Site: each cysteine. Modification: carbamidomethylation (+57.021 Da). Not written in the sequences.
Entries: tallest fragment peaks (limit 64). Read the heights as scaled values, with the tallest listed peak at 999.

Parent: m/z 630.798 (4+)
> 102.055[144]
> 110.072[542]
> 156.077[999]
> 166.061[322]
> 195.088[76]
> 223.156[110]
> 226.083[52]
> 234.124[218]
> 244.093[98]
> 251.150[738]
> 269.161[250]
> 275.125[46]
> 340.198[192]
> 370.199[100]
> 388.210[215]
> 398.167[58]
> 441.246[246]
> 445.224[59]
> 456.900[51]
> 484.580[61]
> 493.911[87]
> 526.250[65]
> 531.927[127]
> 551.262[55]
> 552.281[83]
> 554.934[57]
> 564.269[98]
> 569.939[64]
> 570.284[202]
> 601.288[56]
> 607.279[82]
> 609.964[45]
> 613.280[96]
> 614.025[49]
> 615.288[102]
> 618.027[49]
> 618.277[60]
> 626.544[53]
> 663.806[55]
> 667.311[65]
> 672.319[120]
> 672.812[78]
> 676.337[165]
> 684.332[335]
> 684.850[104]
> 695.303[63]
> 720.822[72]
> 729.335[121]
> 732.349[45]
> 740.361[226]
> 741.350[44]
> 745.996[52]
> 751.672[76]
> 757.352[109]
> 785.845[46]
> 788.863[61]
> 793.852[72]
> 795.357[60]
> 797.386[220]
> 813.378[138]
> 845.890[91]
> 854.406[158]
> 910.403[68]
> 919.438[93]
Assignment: IHHGPSHSRVNEQNNENETALH
Probability: 99%
Other possibilities: none
Modifications: none
Chemical formula: C103H158N38O37
Intensity explained: 69%
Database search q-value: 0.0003
From protein: Ankyrin repeat and sterile alpha motif domain-containing protein 1B (ANKS1B, Q7Z6G8)
Location: 112-133
Organism: Homo sapiens
Precursor neutral mass: 2519.163 Da
Peak identities: E immonium at 102.055 | H immonium at 110.072 | y1 at 156.077 | internal HG at 195.088 | a2 at 223.156 | internal NE-18 at 226.083 | internal NE at 244.093 | b2 at 251.150 | y2 at 269.161 | internal HH at 275.125 | y3 at 340.198 | b10(3+) at 370.199 | b3 at 388.210 | y4 at 441.246 | b13(3+) at 493.911 | b14(3+) at 531.927 | y5-18 at 552.281 | b15(3+) at 569.939 | y5 at 570.284 | prec-17(4+) at 626.544 | y6-17 at 667.311 | b12(2+) at 676.337 | y6 at 684.332 | b13(2+) at 740.361 | y20(3+) at 757.352 | y7-18 at 795.357 | b14(2+) at 797.386 | y7 at 813.378 | b15-17(2+) at 845.890 | b15(2+) at 854.406

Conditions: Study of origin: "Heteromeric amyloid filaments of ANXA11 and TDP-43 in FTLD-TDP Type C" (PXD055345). Species: Homo sapiens. Recorded for this sample: material: prefrontal cortex, sarkosyl-insoluble filament extract; clinical group: FTLD-TDP type C; extract: sarkosyl-insoluble, chymotrypsin digest; fraction: 2. Cleaved with chymotrypsin. MS/MS on Q Exactive Plus, fragmentation by HCD.